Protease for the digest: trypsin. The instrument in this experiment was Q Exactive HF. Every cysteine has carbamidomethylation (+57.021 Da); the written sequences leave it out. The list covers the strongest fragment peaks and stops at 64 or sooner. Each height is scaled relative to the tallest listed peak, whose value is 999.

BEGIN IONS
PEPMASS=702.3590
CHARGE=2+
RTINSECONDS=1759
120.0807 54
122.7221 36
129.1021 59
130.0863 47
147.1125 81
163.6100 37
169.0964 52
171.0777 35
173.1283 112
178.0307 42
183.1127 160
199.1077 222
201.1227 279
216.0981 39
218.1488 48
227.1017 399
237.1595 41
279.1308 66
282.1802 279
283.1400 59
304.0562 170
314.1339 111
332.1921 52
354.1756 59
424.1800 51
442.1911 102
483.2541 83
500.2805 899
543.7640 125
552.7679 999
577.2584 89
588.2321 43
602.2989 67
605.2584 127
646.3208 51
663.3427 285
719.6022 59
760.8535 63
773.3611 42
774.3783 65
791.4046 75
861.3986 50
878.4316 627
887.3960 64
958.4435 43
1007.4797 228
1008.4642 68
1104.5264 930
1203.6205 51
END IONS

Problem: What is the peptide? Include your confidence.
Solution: ISVPESQYPANAK (prob. 0.99)

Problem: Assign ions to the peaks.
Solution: y1 +K = 147.1125 | y2 +A = 218.1488 | y3 +N = 332.1921 | y5 +PA = 500.2805 | y6 +Y = 663.3427 | y7 +Q = 791.4046 | y8 +S = 878.4316 | y9 +E = 1007.4797 | y10 +P = 1104.5264 | y10²⁺ = 552.7679 | y11²⁺ +V = 602.2989 | b2 +IS = 201.1227 | y1-H2O = 129.1021 | y1-NH3 = 130.0863 | y5-NH3 = 483.2541 | y6-NH3 = 646.3208 | y7-NH3 = 774.3783 | y8-NH3 = 861.3986 | y10-H2O²⁺ = 543.7640 | b2-H2O = 183.1127 | b3-H2O = 282.1802 | a2 = 173.1283 | internal PA = 169.0964 | internal PE-CO = 199.1077 | internal SQ = 216.0981 | internal PE = 227.1017 | internal PAN = 283.1400 | internal PES = 314.1339 | internal PANA = 354.1756 | internal PESQ = 442.1911 | internal PESQY = 605.2584

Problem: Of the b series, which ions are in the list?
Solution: b2.

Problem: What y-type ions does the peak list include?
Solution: y1, y2, y3, y5, y6, y7, y8, y9, y10 and y11.

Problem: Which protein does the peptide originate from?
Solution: SAG-related sequence SRS29C (SRS29C, A0A125YHM6), residues 149 to 161.

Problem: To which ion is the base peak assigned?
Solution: At m/z 552.7679 the ion is y10²⁺, which denotes the last 10 residues (PESQYPANAK), charge 2+.